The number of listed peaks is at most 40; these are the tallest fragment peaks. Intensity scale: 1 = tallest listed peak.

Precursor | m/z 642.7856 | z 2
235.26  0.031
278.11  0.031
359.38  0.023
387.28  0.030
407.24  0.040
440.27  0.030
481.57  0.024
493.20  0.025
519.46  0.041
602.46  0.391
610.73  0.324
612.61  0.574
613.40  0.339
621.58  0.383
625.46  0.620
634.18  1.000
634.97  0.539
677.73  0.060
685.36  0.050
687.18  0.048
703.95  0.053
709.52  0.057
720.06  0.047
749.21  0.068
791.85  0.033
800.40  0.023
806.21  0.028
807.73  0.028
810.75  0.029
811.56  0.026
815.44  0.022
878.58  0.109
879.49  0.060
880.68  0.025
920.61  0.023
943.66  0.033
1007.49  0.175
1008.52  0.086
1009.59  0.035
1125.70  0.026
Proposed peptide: [+26.0157]-NHEEEM[+15.9949]NALR, less likely
Neutral mass: 1283.557 Da
Peak labels: 359.38 = y3 | 878.58 = y7 | 1007.49 = y8 | 278.11 = b2 | 407.24 = b3 | 634.18 = parent-H2O 2+ | 879.49 = y7 13C | 1008.52 = y8 13C

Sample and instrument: The sample comes from Arabidopsis thaliana. Proteolysis was carried out with trypsin. For these measurements the instrument was LTQ Orbitrap Velos. The fragment scans are low resolution (about ±0.5 m/z).